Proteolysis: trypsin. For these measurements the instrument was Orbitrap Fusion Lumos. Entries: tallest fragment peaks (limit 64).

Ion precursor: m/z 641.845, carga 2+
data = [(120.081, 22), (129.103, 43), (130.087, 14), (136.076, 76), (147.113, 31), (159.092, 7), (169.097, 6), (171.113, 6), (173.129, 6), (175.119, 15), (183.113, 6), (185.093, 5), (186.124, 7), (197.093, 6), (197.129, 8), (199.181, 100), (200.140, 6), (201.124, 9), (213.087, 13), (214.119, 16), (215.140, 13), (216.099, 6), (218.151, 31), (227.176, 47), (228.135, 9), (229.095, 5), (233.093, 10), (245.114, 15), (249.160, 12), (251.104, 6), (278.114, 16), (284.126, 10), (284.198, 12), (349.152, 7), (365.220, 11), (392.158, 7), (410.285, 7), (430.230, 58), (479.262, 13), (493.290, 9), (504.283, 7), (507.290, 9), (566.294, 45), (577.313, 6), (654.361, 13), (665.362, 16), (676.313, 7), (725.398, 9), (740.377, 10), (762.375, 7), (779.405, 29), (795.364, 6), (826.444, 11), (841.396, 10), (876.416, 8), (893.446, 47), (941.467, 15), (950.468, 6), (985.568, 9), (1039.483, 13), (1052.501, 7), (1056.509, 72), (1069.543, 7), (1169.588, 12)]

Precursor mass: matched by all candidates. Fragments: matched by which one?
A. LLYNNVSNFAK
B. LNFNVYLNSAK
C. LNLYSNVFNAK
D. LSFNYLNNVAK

LLYNNVSNFAK (A).

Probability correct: 0.99
Fragment annotation: 147.113 = y1; 218.151 = y2; 365.220 = y3; 479.262 = y4; 566.294 = y5; 665.362 = y6; 779.405 = y7; 893.446 = y8; 1056.509 = y9; 1169.588 = y10; 227.176 = b2; 504.283 = b4; 129.103 = y1-18; 130.087 = y1-17; 200.140 = y2-18; 201.124 = y2-17; 762.375 = y7-17; 876.416 = y8-17; 1039.483 = y9-17; 199.181 = a2; 186.124 = internal NV-28; 214.119 = internal NV; 229.095 = internal NN; 278.114 = internal YN; 349.152 = internal SNF; 392.158 = internal YNN; 120.081 = immonium F; 136.076 = immonium Y